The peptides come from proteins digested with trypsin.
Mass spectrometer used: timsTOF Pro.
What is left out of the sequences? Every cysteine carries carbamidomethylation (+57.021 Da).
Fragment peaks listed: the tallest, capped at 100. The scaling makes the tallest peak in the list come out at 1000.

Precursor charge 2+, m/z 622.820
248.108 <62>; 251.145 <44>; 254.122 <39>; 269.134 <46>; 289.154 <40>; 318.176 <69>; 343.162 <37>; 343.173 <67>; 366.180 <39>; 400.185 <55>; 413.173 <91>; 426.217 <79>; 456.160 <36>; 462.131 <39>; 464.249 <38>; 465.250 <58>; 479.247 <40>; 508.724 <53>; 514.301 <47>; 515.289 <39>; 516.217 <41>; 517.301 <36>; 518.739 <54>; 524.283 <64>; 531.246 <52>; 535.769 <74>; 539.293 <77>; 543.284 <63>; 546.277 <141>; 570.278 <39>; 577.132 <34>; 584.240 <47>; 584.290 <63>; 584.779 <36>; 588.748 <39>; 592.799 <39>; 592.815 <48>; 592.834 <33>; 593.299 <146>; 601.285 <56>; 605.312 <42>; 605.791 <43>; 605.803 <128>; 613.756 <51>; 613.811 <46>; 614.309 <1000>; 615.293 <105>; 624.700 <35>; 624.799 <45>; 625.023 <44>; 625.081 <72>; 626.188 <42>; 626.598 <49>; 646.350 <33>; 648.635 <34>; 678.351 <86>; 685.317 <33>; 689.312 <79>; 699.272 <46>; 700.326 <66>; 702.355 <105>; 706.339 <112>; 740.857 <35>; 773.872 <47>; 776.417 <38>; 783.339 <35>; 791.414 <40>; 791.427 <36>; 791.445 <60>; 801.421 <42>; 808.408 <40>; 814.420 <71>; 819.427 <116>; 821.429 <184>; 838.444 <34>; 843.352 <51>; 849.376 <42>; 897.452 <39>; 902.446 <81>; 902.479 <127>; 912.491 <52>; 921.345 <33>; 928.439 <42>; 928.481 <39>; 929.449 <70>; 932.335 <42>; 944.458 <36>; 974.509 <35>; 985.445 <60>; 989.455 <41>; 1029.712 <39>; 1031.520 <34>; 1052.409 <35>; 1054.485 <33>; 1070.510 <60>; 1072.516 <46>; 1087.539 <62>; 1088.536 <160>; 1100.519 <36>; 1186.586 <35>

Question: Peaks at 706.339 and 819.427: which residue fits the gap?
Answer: The two peaks differ by 113.088; this matches leucine or isoleucine (L/I), residue mass 113.084.

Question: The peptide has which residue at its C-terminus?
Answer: Arginine [R].

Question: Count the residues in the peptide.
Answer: Residues: 10.

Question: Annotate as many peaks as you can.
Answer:
614.309	precursor-NH3²⁺
1088.536	y9
902.479	y7
819.427	b7
706.339	b6
702.355	y5
413.173	b4-NH3
678.351	a6
426.217	y3
689.312	b6-NH3
539.293	y4
535.769	b9²⁺
343.173	b3
543.284	b5
613.811	precursor-H2O²⁺
801.421	b7-H2O
289.154	y2
515.289	a5
1031.520	y8

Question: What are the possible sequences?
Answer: RGESIYLHNR
Confidence: secure

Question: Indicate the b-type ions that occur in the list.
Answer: b3, b5, b6, b7 and b9.

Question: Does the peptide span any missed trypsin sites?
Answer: Yes; the enzyme missed 1, after R1.

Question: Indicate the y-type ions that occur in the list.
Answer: y2, y3, y4, y5, y7, y8 and y9.